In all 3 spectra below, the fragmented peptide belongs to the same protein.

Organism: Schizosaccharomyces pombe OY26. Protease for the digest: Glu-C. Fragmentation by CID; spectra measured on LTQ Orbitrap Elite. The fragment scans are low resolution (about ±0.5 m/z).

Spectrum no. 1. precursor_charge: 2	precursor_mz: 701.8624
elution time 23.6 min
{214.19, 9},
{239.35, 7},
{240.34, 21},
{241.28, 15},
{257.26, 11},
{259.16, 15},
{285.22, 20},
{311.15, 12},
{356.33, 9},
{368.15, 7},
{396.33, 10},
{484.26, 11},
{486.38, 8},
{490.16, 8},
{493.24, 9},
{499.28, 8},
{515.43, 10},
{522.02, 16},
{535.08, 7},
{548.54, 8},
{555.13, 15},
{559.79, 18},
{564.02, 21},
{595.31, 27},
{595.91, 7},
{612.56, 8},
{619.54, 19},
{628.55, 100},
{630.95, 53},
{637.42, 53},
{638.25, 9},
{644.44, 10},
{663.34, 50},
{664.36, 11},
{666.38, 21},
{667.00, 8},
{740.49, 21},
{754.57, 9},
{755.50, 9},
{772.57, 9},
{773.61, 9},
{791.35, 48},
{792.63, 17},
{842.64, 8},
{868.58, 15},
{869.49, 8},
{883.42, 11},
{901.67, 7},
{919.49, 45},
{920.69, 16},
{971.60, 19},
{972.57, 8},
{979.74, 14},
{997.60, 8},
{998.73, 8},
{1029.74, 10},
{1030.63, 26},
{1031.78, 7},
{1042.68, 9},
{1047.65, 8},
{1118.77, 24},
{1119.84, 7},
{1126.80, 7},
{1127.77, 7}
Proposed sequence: AAAAAQKKKEEEE, 99%
Identified fragments: 214.19 -> b3, 257.26 -> a4, 259.16 -> y2-H2O, 285.22 -> b4, 356.33 -> b5, 396.33 -> y6^2, 484.26 -> b6, 499.28 -> b10^2, 535.08 -> y4, 559.79 -> y9^2, 564.02 -> b11^2, 595.31 -> y10^2 or b7-NH3, 612.56 -> b7, 628.55 -> b12^2, 630.95 -> y11^2, 663.34 -> y5, 664.36 -> y5 iso1, 666.38 -> y12^2, 740.49 -> b8, 791.35 -> y6, 868.58 -> b9, 869.49 -> b9 iso1, 919.49 -> y7, 920.69 -> y7 iso1, 997.60 -> b10, 1047.65 -> y8, 1126.80 -> b11

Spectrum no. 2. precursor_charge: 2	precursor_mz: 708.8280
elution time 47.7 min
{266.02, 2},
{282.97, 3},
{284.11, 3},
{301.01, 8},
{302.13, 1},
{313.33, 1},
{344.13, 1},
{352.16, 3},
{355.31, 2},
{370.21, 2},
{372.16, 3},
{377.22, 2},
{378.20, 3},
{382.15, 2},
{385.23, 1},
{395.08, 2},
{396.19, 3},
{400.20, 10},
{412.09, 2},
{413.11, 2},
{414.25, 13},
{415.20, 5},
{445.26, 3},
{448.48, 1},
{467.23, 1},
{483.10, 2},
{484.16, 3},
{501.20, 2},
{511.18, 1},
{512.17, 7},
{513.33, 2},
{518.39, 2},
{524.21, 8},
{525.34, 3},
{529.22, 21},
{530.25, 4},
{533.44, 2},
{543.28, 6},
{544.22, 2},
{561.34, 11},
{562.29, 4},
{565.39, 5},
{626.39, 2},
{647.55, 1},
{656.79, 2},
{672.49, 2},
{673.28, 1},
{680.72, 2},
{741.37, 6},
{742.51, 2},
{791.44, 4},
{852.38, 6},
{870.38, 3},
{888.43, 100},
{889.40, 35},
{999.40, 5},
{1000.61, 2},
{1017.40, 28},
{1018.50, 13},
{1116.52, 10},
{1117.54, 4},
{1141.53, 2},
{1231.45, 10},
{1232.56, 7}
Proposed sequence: NADVEPPESTTKE, 99%
Identified fragments: 301.01 -> b3, 372.16 -> a4, 377.22 -> y3, 382.15 -> b4-H2O, 396.19 -> y7^2, 400.20 -> b4, 501.20 -> a5, 511.18 -> b5-H2O, 512.17 -> b5-NH3, 513.33 -> b5-NH3 iso1, 529.22 -> b5, 530.25 -> b5 iso1, 565.39 -> y5, 791.44 -> y7, 852.38 -> b8, 870.38 -> y8-H2O, 888.43 -> y8, 889.40 -> y8 iso1, 999.40 -> y9-H2O, 1017.40 -> y9, 1018.50 -> y9 iso1, 1116.52 -> y10, 1117.54 -> y10 iso1, 1141.53 -> b11, 1231.45 -> y11, 1232.56 -> y11 iso1

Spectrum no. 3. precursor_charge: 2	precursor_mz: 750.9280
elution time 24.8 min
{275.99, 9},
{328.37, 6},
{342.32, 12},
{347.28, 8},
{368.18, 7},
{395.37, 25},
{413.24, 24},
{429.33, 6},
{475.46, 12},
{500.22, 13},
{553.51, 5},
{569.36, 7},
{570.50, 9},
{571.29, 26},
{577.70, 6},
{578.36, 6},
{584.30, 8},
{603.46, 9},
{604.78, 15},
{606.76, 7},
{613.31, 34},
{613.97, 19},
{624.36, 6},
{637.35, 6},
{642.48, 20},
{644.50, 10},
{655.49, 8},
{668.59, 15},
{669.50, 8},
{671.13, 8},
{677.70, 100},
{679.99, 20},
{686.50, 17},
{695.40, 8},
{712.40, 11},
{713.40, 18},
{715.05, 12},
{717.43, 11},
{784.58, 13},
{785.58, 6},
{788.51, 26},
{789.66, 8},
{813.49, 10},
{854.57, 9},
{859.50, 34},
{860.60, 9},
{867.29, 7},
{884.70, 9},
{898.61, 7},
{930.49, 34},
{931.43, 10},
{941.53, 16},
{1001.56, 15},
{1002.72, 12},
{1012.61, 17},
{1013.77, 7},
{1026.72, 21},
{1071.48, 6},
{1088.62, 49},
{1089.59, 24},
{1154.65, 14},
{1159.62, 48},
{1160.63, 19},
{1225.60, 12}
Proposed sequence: AAAKASAAAANKKAKE, 99%
Identified fragments: 342.32 -> b4, 347.28 -> y3, 413.24 -> b5, 500.22 -> b6, 571.29 -> b7, 603.46 -> y5, 613.31 -> b14^2, 624.36 -> b8-H2O, 642.48 -> b8, 644.50 -> y13^2, 677.70 -> b15^2, 679.99 -> y14^2, 695.40 -> b9-H2O, 713.40 -> b9, 717.43 -> y6, 788.51 -> y7, 789.66 -> y7 iso1, 859.50 -> y8, 860.60 -> y8 iso1, 898.61 -> b11, 930.49 -> y9, 931.43 -> y9 iso1, 1001.56 -> y10, 1002.72 -> y10 iso1, 1071.48 -> y11-NH3, 1088.62 -> y11, 1089.59 -> y11 iso1, 1154.65 -> b13, 1159.62 -> y12, 1160.63 -> y12 iso1, 1225.60 -> b14

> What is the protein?
Zuotin (zuo1, Q9Y7I8).

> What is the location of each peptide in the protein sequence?
NADVEPPESTTKE (169-181), AAAAAQKKKEEEE (310-322), AAAKASAAAANKKAKE (329-344).

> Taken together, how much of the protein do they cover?
42 of 442 residues, which is 10%.